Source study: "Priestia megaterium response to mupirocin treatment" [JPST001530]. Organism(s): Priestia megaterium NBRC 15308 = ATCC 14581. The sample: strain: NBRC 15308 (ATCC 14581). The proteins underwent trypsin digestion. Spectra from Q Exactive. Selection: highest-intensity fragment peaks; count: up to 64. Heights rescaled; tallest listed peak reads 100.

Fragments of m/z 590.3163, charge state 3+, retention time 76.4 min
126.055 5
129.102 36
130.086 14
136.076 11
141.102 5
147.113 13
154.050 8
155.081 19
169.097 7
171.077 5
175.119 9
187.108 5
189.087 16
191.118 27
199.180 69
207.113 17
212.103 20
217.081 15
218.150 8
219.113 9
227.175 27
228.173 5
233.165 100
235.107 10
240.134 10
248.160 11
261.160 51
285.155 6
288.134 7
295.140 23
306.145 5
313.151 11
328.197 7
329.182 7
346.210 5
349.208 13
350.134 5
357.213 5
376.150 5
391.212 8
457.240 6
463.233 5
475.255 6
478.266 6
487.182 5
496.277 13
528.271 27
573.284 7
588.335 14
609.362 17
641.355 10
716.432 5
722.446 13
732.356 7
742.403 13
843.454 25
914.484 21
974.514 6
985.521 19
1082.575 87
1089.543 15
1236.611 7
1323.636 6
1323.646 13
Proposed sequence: SEVKEPYDVILFTTK, confident, 99%
Modifications: none
Molecular formula: C82H129N17O26
Intensity explained: 28%
Bonds covered: 8 of 14
Protein match: 2-dehydropantoate 2-reductase (BG04_4307, A0A0B6AL37)
Precursor neutral mass: 1767.927 Da
Residues whose order the peaks leave open: S1-E2, V3-E5, P6-V9
Ions assigned:
- 1082.575: y9-NH3
- 129.102: y1-H2O
- 609.362: y5
- 189.087: a2
- 217.081: b2
- 130.086: y1-NH3
- 147.113: y1
- 496.277: y4
- 349.208: y3
- 722.446: y6
- 136.076: Y immonium
- 248.160: y2
- 573.284: b5
- 478.266: y4-H2O
- 357.213: internal-EVK
- 376.150: internal-PYD
Probable second peptide in the scan: FILPGGTPAATTLHICR, 3+, precursor 589.99. Ions: y1 175.119, b2 261.160, y3 391.212, y4 528.271, y5 641.355, y6 742.403, y7 843.454, y8 914.484, y9 985.521